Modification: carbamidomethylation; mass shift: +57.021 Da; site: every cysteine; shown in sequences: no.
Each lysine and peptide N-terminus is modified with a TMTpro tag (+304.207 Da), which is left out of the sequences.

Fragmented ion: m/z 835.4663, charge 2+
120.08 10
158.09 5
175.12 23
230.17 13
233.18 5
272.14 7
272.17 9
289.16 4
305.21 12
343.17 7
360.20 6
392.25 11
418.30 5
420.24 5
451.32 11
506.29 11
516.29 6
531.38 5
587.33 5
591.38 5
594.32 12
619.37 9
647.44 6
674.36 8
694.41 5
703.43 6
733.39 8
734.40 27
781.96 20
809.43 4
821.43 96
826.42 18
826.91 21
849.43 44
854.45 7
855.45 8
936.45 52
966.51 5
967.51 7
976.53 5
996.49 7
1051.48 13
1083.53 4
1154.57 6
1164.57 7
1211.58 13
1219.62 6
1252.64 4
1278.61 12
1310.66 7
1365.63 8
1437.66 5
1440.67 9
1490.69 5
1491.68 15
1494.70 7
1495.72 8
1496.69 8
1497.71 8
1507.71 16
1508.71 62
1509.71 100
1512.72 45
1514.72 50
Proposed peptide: LLSQDDQDK, probability 0.90
PTMs: only the fixed ones
Monoisotopic mass: 1668.9180 Da
Precursor mass error: +0.1 ppm
Backbone bonds with an ion: 5 of 8
Protein's organism: Mus musculus
Neutral mass: 1668.918 Da
Order taken from the database: S3-D5, Q7-D8
Assignments: 305.21 [intact tag] | 451.32 [y1] | 1219.62 [b8] | 418.30 [b1] | 531.38 [b2] | 976.53 [b6] | 694.41 [y3] | 809.43 [y4] | 1252.64 [y8]

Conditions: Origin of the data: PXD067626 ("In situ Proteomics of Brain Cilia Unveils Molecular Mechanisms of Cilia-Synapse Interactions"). The analysed material came from Mus musculus. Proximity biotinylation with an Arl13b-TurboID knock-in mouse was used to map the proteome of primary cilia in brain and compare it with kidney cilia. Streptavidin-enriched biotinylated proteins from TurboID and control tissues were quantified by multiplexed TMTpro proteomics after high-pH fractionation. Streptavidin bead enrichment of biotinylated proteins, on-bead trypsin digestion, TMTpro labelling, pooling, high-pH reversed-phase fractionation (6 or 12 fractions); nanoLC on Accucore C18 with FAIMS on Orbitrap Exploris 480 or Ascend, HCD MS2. The sample: extract: streptavidin-enriched biotinylated proteins; fraction: fraction 4. Protease: trypsin. The peptide ions were fragmented by HCD.